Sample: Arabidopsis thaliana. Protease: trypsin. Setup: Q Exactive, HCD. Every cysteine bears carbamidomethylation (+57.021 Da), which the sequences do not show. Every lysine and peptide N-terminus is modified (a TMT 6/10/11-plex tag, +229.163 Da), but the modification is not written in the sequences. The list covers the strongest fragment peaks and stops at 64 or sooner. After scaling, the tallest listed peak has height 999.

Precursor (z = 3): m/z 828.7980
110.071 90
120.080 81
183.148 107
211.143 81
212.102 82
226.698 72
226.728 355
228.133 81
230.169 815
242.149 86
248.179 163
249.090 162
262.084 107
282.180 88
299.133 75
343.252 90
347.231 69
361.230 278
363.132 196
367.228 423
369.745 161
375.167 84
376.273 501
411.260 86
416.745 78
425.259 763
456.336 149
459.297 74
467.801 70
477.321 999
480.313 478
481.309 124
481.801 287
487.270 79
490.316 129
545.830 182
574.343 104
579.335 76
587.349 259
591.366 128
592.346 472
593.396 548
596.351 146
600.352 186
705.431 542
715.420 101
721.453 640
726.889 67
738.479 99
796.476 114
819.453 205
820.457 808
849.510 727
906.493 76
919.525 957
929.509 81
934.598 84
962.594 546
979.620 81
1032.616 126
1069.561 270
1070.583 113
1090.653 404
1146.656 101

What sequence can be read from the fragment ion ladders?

The neutral mass is 2483.372 Da for the 3+ precursor at m/z 828.7980.

y ladder (C-terminus first), start = water + proton (19.018):
y1 376.273: +357.255 = K(+229.16)
y2 477.321: +101.048 = T
y3 592.346: +115.025 = D
y4 705.431: +113.085 = L/I
y5 820.457: +115.026 = D
y6 919.525: +99.068 = V
y7 1032.616: +113.091 = L/I
y8 1146.656: +114.040 = N
Subtract the last y ion from the whole peptide (MH+): 1337.72 = residues left unassigned

Beginning at a proton (1.007), read the b ions from the N-terminus:
b1 367.228: +366.221 = H with the terminal +229.16
b2 480.313: +113.085 = L/I
b3 593.396: +113.083 = L/I
b4 721.453: +128.057 = Q
b5 849.510: +128.057 = Q
b6 962.594: +113.084 = L/I
b7 1090.653: +128.059 = Q

Between the cleavages of b 1090.653 and y 1146.656, by the precursor mass: 248.08 = perhaps M(+15.99) + T (order unknown)

The steps fix HLLQQLQ{248.08}NLVDLDTK, where a mass stands for residues that they leave open. Mass does not tell L from I, so L stands for either.

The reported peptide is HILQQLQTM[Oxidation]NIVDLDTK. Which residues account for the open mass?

Gap 248.08 -> TM[Oxidation] (248.083)
Total: 2483.382 Da calculated, 2483.372 Da from the precursor.

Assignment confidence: 99%
Marked peaks: 110.071 -> imm. H; 228.133 -> internal NI; 230.169 -> intact tag; 242.149 -> internal LQ; 249.090 -> internal TM[Oxidation]; 262.084 -> internal M[Oxidation]N; 361.230 -> b4^2; 363.132 -> internal TM[Oxidation]N; 367.228 -> b1; 375.167 -> internal M[Oxidation]NI; 376.273 -> y1; 416.745 -> b5-NH3^2; 425.259 -> b5^2; 477.321 -> y2; 480.313 -> b2; 481.309 -> b2 iso1; 481.801 -> b6^2; 545.830 -> b7^2; 574.343 -> y3-H2O; 587.349 -> b8-H2O^2; 592.346 -> y3; 593.396 -> b3; 596.351 -> b8^2; 705.431 -> y4; 721.453 -> b4; 726.889 -> b10^2; 820.457 -> y5; 849.510 -> b5; 919.525 -> y6; 934.598 -> a6; 962.594 -> b6; 1032.616 -> y7; 1090.653 -> b7; 1146.656 -> y8